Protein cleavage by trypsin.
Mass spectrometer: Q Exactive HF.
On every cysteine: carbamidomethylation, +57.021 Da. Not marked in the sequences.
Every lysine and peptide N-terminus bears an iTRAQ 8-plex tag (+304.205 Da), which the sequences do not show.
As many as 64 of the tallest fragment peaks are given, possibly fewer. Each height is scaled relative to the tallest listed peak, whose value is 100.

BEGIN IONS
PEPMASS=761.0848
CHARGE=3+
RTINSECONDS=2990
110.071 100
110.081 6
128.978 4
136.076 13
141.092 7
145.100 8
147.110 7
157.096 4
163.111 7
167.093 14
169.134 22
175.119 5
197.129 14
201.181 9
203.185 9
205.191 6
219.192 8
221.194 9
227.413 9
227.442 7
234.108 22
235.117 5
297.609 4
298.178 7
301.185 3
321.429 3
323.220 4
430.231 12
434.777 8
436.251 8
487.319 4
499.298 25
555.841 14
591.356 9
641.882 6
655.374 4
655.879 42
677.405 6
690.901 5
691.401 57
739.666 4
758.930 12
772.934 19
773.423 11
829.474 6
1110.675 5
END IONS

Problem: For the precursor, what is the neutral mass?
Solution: The calculation (m/z − 1.00728) × 3 returns 2280.233 Da.

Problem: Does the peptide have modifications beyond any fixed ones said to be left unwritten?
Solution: No, there is none to report.

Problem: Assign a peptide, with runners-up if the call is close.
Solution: MKEIAEAYLGHPVTN
Assignment confidence: very high, 99%

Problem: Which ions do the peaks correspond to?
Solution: imm. H = 110.071, b7²⁺ = 691.401, b6²⁺ = 655.879, b3²⁺ = 499.298, y2 = 234.108, PV-CO internal = 169.134, b8²⁺ = 772.934, b4²⁺ = 555.841, PV internal = 197.129, imm. Y = 136.076, y4 = 430.231, b5²⁺ = 591.356, b1 = 436.251, b2²⁺ = 434.777, b9²⁺ = 829.474, HP internal = 235.117, b4 = 1110.675

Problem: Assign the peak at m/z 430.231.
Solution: The ion observed at m/z 430.231 is y4. It represents the last 4 residues (PVTN), charge 1+.

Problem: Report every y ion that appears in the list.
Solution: y2 and y4.

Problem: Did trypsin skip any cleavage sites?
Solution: 1, on the C-terminal side of K2.